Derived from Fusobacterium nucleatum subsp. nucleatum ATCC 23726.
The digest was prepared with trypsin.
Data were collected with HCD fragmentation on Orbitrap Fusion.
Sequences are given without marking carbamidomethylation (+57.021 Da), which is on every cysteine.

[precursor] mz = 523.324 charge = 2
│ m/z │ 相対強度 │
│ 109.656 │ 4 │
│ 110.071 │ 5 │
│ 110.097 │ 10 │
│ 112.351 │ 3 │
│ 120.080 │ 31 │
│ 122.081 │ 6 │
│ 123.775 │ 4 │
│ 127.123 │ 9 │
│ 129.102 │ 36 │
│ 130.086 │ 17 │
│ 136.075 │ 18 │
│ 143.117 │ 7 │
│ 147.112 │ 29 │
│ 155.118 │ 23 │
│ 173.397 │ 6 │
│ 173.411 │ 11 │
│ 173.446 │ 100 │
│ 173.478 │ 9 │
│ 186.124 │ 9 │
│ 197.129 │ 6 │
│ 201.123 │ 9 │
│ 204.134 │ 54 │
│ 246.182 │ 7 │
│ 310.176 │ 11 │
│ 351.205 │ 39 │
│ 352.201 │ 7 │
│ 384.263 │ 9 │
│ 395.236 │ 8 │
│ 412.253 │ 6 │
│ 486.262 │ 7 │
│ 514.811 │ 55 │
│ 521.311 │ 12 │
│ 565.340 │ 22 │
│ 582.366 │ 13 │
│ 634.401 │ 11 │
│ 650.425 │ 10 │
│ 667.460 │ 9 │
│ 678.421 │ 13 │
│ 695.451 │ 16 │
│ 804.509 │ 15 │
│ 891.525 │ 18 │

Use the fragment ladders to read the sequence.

Given a precursor m/z of 523.324 and a charge of 2+, the neutral mass equals 1044.633 Da.

y-ion series, C-terminus onward, starting at 19.018 (water plus a proton):
y1 147.112: +128.094 = K
y2 204.134: +57.022 = G
y3 351.205: +147.071 = F
y5 521.311: +170.106 = a mass that would fit A + V, or G + L/I
y6 634.401: +113.090 = L/I
y8 804.509: +170.108 = a mass that would fit A + V, or G + L/I
y9 891.525: +87.016 = S
How far from the last y ion to MH+? 154.12 = K with the terminal +26.02

b ions: N-terminus first, starting mass one proton (1.007):
b1 155.118: +154.111 = K with the terminal +26.02
b? 412.253: +257.135 = a mass that would fit A + W, or E + K, or R + T
b? 582.366: +170.113 = a mass that would fit A + V, or G + L/I
b? 695.451: +113.085 = L/I
From the end of the b ladder to the whole peptide (MH+, less water): 332.18 = an open gap

Given the precursor mass, the b ion at 582.366 and the y ion at 521.311 break bonds that are 57.03 apart: G

Together the steps give [Delta:H(2)C(2)]-KS<170.108>LGLFGK, with each open stretch written as its mass. Each L may be isoleucine.

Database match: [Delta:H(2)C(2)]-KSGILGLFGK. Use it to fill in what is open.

Gap 170.108 -> GI (170.106)
Its calculated mass is 1044.633 Da, and the precursor gives 1044.633.

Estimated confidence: fairly confident
Fragment annotation: [(147.112, "y1"), (204.134, "y2"), (351.205, "y3"), (521.311, "y5"), (634.401, "y6"), (804.509, "y8"), (891.525, "y9"), (155.118, "b1"), (412.253, "b4"), (582.366, "b6"), (695.451, "b7"), (129.102, "y1-H2O"), (130.086, "y1-NH3"), (186.124, "y2-H2O"), (395.236, "b4-NH3"), (565.340, "b6-NH3"), (678.421, "b7-NH3"), (127.123, "a1"), (384.263, "a4"), (514.811, "parent-NH3++"), (120.080, "imm. F")]